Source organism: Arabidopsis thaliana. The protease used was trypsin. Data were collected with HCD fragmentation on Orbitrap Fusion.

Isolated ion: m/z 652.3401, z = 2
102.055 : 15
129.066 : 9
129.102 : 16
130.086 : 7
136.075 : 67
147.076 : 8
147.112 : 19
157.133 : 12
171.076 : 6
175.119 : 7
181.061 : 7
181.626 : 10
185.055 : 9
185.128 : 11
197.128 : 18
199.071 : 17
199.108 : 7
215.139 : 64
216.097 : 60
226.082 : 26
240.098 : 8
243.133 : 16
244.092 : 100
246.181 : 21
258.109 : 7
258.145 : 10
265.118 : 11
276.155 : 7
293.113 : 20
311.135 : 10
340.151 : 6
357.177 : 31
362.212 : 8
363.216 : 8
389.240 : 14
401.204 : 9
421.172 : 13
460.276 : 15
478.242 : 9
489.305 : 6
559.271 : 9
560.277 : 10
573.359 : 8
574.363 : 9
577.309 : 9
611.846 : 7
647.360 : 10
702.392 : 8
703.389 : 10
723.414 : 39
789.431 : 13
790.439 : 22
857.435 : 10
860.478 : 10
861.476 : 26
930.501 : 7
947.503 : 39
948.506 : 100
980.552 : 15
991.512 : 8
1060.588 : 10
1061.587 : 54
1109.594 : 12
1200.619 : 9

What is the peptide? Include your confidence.
NEISASELALEK
Reliability: near certain
Also possible: -

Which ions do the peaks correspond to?
102.055 imm E
129.102 y1-H2O
130.086 y1-NH3
147.112 y1
216.097 a2
226.082 b2-H2O
244.092 b2
258.145 y2-H2O
276.155 y2
340.151 b3-NH3
357.177 b3
389.240 y3
401.204 int EISA
460.276 y4
573.359 y5
789.431 y7
860.478 y8
947.503 y9
1060.588 y10